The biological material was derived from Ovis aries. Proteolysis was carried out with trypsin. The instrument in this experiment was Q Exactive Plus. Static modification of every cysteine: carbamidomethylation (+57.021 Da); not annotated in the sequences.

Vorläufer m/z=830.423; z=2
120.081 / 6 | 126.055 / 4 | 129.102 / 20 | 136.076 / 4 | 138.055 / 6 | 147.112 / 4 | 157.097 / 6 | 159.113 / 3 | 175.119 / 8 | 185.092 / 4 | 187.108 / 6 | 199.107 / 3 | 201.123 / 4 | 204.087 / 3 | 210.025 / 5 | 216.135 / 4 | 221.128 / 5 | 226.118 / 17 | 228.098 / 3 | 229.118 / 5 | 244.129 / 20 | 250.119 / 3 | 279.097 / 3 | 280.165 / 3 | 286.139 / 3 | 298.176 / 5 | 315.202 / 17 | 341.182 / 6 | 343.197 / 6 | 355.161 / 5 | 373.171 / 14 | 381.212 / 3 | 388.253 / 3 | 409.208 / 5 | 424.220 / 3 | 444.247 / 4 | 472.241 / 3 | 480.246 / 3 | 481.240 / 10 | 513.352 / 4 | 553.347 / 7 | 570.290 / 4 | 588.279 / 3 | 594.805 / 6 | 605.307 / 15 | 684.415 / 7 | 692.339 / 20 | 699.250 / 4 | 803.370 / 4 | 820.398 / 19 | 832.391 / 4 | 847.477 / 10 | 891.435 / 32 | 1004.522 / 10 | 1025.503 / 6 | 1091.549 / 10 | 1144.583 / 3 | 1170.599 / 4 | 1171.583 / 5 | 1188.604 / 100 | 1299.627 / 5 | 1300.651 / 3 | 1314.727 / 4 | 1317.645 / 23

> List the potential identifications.
VSGVEPSLAQSPMTTR (high, 99%)

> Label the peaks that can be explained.
129.10 -> GV-CO internal | 157.10 -> GV internal | 159.11 -> a2 | 175.12 -> y1 | 185.09 -> PS internal | 187.11 -> b2 | 201.12 -> SL internal | 216.14 -> a3 | 226.12 -> b3-H2O | 229.12 -> VE internal | 244.13 -> b3 | 280.17 -> PSL-H2O internal | 286.14 -> GVE internal | 298.18 -> PSL internal | 315.20 -> a4 | 343.20 -> b4 | 373.17 -> SGVE internal | 444.25 -> a5 | 472.24 -> b5 | 588.28 -> y5-NH3 | 594.81 -> y11²⁺ | 605.31 -> y5 | 692.34 -> y6 | 803.37 -> y7-NH3 | 820.40 -> y7 | 891.44 -> y8 | 1004.52 -> y9 | 1091.55 -> y10 | 1170.60 -> y11-H2O | 1171.58 -> y11-NH3 | 1188.60 -> y11 | 1299.63 -> y12-H2O | 1317.65 -> y12

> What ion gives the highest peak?
You are looking at y11 at m/z 1188.604, which corresponds to the last 11 residues (PSLAQSPMTTR), charge 1+.

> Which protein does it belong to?
Uncharacterized protein (IQCN, A0AC11ESG5), residues 1925 to 1940.

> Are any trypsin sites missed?
No missed cleavages.